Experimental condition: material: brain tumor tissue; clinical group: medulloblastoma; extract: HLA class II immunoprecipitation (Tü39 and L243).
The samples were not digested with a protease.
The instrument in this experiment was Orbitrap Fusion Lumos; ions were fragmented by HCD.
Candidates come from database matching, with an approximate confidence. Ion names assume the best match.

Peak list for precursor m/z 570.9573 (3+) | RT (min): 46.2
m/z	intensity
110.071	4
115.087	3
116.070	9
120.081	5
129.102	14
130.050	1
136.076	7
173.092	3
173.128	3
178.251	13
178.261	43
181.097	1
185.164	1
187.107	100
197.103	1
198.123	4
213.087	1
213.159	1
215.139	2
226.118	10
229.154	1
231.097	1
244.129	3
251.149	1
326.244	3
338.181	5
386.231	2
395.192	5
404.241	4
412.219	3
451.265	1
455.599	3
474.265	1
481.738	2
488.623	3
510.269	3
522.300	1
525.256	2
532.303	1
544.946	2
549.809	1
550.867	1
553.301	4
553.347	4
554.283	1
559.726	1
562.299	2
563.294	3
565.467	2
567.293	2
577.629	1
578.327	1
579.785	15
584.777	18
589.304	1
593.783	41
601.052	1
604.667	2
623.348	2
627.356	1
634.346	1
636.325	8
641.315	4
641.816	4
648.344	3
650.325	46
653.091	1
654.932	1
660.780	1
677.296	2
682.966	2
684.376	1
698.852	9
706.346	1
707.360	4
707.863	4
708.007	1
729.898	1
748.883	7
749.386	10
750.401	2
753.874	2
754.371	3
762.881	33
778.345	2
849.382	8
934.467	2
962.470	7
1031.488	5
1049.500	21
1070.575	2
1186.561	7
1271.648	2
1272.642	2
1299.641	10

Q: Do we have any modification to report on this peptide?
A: No, none.

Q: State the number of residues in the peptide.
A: Peptide length = 16 residues.

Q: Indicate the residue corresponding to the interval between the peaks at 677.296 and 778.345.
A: The peaks are 101.049 apart, matching threonine (T) with residue mass 101.048.

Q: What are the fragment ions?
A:
Imm-H: 110.071
Imm-Y: 136.076
internal-TA: 173.092
y2: 187.107
internal-PQ-CO: 198.123
internal-PQ: 226.118
internal-HI: 251.149
internal-ISH: 338.181
y4-NH3: 395.192
y4: 412.219
internal-ISHI: 451.265
b9²⁺: 481.738
b10²⁺: 525.256
b11-H2O²⁺: 584.777
b11²⁺: 593.783
b12-H2O²⁺: 641.315
b12-NH3²⁺: 641.816
b12²⁺: 650.325
b6: 677.296
b13²⁺: 698.852
y7: 749.386
b14-H2O²⁺: 753.874
b14-NH3²⁺: 754.371
b14²⁺: 762.881
b7: 778.345
b8: 849.382
a9: 934.467
b9: 962.470
b10-H2O: 1031.488
b10: 1049.500
b11: 1186.561
a12: 1271.648
a12 isotope: 1272.642
b12: 1299.641

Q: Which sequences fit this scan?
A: NDGRAYTAISHIPQPA
Confidence: secure
Also possible: none found

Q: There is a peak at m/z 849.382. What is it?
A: The ion at m/z 849.382 is b8, corresponding to the first 8 residues (NDGRAYTA), charge 1+.

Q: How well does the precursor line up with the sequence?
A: A theoretical m/z of 570.9568 puts the error at +0.9 ppm.

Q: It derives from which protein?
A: Nidogen-2 (NID2, Q14112), residues 561 to 576.

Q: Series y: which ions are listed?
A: y2, y4 and y7.